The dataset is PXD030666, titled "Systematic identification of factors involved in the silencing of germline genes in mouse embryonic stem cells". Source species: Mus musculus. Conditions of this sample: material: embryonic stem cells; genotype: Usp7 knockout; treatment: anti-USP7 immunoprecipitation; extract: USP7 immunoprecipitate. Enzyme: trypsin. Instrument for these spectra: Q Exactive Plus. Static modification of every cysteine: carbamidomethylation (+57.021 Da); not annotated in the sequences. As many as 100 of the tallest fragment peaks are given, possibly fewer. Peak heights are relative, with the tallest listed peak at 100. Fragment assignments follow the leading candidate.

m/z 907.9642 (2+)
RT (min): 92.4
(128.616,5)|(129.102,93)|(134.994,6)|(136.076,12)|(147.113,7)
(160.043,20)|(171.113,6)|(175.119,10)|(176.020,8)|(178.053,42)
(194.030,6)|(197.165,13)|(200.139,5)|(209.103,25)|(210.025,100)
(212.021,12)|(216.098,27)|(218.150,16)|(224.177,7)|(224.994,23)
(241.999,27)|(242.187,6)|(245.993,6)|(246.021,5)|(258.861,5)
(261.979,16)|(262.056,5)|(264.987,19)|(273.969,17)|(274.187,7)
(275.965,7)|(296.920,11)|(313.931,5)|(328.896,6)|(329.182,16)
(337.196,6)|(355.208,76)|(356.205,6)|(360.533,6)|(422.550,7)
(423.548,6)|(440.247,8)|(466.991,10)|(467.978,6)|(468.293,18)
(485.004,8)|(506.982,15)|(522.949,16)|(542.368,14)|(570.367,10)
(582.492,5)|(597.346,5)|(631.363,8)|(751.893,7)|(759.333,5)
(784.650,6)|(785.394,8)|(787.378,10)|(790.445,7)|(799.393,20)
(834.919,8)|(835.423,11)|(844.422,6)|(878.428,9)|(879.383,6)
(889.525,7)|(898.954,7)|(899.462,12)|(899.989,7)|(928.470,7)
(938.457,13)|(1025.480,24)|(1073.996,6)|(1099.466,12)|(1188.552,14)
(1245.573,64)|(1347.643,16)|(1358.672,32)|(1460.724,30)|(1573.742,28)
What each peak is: 147.11: y1 +K; 218.15: y2 +A; 355.21: y3 +H; 468.29: y4 +I; 631.36: y5 +Y; 938.46: y7 +CF; 1025.48: y8 +S; 1188.55: y9 +Y; 1245.57: y10 +G; 1358.67: y11 +L; 1573.74: y13 +SQ; 787.38: y13^2+; 242.19: b2 +KI; 570.37: b5 +SQL; 790.45: b7 +GY; 1347.64: b11; 1460.72: b12 +I; 799.39: b13^2+ +H; 834.92: b14^2+ +A; 129.10: y1-H2O; 200.14: y2-H2O; 337.20: y3-H2O; 224.18: b2-H2O; 440.25: b4-NH3; 542.37: a5; 898.95: precursor-H2O^2+; 899.46: precursor-NH3^2+; 329.18: internal-ISQ; 136.08: immonium Y; 835.42: b14^2+ isotope
Suggested sequence: KISQLGYSCFYIHAK - 99%
Modifications: only the fixed ones | Elemental formula: C84H127N21O22S | Calculated monoisotopic mass: 1813.9185 Da | Bonds covered: 11 of 14 | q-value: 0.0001 | Protein match: Probable ATP-dependent RNA helicase DDX6 (Ddx6, P54823) | Measured neutral mass: 1813.914 Da | Residues the ladder does not order: K1-I2, S3-Q4, C9-F10